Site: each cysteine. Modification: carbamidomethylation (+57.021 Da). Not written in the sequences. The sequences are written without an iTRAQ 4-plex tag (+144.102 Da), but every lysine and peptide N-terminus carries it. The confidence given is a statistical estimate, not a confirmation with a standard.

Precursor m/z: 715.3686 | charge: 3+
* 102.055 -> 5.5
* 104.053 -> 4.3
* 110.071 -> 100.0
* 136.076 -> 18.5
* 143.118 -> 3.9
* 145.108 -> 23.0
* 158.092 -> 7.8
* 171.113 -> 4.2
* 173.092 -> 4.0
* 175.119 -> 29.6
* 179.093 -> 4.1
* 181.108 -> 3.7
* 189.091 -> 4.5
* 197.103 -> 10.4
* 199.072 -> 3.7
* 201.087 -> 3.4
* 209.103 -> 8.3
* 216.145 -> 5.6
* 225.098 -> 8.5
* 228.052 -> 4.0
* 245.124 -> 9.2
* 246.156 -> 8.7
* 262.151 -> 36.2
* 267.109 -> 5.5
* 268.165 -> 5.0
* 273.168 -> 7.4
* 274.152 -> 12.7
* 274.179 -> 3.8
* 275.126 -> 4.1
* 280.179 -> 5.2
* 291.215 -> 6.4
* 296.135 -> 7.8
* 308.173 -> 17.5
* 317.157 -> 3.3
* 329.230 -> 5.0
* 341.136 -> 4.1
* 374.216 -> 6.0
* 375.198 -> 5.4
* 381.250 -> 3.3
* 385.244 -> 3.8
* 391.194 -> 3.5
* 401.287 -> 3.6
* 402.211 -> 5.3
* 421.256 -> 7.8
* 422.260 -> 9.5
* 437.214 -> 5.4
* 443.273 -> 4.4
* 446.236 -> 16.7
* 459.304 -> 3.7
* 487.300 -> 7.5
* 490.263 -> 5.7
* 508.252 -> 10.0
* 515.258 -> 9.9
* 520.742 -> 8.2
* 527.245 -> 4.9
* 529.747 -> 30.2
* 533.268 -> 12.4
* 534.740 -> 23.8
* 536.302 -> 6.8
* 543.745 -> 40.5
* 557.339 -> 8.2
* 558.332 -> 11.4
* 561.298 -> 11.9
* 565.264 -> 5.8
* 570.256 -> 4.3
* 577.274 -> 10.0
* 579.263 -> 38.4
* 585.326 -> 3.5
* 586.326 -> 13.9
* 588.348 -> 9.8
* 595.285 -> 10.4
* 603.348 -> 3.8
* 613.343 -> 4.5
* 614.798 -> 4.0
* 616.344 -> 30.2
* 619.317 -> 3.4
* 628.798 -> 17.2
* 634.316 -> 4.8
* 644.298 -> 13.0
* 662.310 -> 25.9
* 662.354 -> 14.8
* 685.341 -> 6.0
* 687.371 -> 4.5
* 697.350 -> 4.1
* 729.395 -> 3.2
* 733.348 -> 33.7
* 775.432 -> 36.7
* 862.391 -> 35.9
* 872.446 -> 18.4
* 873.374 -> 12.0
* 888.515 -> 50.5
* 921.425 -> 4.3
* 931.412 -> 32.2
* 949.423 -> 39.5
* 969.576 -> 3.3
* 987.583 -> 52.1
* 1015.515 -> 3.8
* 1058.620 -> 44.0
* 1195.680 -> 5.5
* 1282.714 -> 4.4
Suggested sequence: ETASEAESHAVLLTAVESR, confident
Modified residues: only the fixed ones; Elemental formula: C87[13C]3H150N25[15N]O34; Calculated mass: 2143.0879 Da; Bonds covered: 17 of 18; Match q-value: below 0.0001; Protein match: Calcium-binding and spermatid-specific protein 1 (Cabs1, Q8C633); Taxon: Mus musculus; Neutral mass: 2143.084 Da
Marked peaks:
  175.119 y1+
  262.151 y2+
  391.194 y3+
  490.263 y4+
  561.298 y5+
  775.432 y7+
  888.515 y8+
  987.583 y9+
  1058.620 y10+
  1195.680 y11+
  1282.714 y12+
  274.152 b1+
  375.198 b2+
  446.236 b3+
  533.268 b4+
  662.310 b5+
  733.348 b6+
  862.391 b7+
  949.423 b8+
  543.745 b9++
  579.263 b10++
  628.798 b11++
  685.341 b12++
  158.092 y1-NH3+
  245.124 y2-NH3+
  969.576 y9-H2O+
  515.258 b4-H2O+
  644.298 b5-H2O+
  931.412 b8-H2O+
  534.740 b9-H2O++
  570.256 b10-H2O++
  246.156 a1+
  634.316 a5+
  921.425 a8+
  143.118 internal-AV-CO
  171.113 internal-AV
  173.092 internal-TA
  181.108 internal-HA-CO
  197.103 internal-SH-CO
  201.087 internal-EA
  209.103 internal-HA
  225.098 internal-SH
  296.135 internal-SHA
  308.173 internal-HAV
  385.244 internal-LTAV
  421.256 internal-HAVL
  102.055 imm. E
  110.071 imm. H
  145.108 whole tag

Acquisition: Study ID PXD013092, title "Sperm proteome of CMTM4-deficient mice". Organism of origin: Mus musculus. Conditions of this sample: material: sperm; itraq mix: Cmtm4 knockout and wild type. The peptides come from proteins digested with trypsin. Measured on Q Exactive.